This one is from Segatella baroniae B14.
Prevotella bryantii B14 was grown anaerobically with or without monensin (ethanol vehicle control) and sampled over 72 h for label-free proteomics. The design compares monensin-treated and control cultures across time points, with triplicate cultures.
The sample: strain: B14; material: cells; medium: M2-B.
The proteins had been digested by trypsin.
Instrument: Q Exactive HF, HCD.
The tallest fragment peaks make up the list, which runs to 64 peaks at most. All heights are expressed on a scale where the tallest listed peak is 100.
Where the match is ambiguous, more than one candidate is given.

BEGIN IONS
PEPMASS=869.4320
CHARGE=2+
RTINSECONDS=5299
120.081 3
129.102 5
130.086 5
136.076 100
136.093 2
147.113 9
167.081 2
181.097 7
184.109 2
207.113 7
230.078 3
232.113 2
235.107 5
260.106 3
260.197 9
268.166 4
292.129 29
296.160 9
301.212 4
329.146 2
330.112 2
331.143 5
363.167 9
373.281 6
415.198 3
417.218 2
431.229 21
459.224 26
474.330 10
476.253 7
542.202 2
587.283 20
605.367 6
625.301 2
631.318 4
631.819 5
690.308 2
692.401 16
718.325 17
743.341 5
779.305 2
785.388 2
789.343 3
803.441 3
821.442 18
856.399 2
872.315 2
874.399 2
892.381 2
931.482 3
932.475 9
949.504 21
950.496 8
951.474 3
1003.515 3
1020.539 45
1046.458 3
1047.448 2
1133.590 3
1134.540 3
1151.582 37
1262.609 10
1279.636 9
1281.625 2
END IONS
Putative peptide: (-17.03)-QLAYQMAQESMTLLK (very strong, 99%)
Modifications: cyclisation to pyroglutamate on the N-terminus
Elemental formula: C76H124N18O24S2
Calculated mass: 1736.8477 Da
Mass error: +1.0 ppm
Matched intensity: 87%
Cleavages seen: 12 of 14
Identified fragments: y1-H2O = 129.102, y1-NH3 = 130.086, Imm-Y = 136.076, y1 = 147.113, b2-H2O = 207.113, int. QM-CO = 232.113, int. AY = 235.107, int. QM = 260.106, y2 = 260.197, a3 = 268.166, int. YQ = 292.129, b3 = 296.160, int. AQE = 329.146, int. QMA = 331.143, int. AYQ = 363.167, y3 = 373.281, a4 = 431.229, b4 = 459.224, y4 = 474.330, int. LAYQ = 476.253, b5 = 587.283, y5 = 605.367, y11-H2O++ = 631.318, y11-H2O++ isotope = 631.819, y6 = 692.401, b6 = 718.325, y7-H2O = 803.441, y7 = 821.442, y8-H2O = 931.482, y8-NH3 = 932.475, y8 = 949.504, y9-NH3 = 1003.515, y9 = 1020.539, b9 = 1046.458, y10 = 1151.582, y11-NH3 = 1262.609, y11 = 1279.636